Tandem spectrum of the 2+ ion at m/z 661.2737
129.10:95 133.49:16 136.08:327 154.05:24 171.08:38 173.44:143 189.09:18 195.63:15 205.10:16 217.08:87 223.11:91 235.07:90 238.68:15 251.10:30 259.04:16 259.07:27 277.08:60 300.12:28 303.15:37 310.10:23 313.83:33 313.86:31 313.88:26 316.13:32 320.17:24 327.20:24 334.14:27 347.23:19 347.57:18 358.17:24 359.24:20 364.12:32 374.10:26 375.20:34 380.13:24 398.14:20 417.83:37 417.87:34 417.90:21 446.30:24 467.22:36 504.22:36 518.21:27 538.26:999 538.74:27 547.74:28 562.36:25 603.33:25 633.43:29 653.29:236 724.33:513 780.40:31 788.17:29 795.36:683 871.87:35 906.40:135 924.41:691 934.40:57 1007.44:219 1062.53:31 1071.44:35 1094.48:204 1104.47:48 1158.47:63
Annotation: 375.20 [y3] | 538.26 [y4] | 653.29 [y5] | 724.33 [y6] | 795.36 [y7] | 924.41 [y8] | 1071.44 [y9] | 1158.47 [y10] | 251.10 [b2] | 398.14 [b3] | 358.17 [y3-NH3] | 906.40 [y8-H2O] | 1007.44 [y9-CH4SO] | 1094.48 [y10-CH4SO] | 334.14 [b3-CH4SO] | 380.13 [b3-H2O] | 223.11 [a2] | 235.07 [internal-SM(+15.99)] | 259.07 [internal-M(+15.99)E-H2O] | 277.08 [internal-M(+15.99)E] | 320.17 [internal-YR] | 364.12 [internal-SM(+15.99)E] | 136.08 [Imm-Y]
Putative peptide: YSM(+15.99)EAADYREA (prob. 99%)
Chemical formula: C55H80N14O22S; Monoisotopic mass: 1320.5292 Da; Precursor error: +2.7 ppm; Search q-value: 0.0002; Protein match: Src substrate cortactin (CTTN, Q14247); Species: Homo sapiens; Order not fixed by the main ion series: R9-A11

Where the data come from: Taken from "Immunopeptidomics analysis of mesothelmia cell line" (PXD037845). The sample material stems from Homo sapiens. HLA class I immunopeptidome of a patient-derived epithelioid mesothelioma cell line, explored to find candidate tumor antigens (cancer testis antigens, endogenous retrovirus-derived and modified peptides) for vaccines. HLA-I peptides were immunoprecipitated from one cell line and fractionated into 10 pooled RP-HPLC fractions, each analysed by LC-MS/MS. No protease was used to prepare these peptides. Mass spectrometer used: Orbitrap Fusion.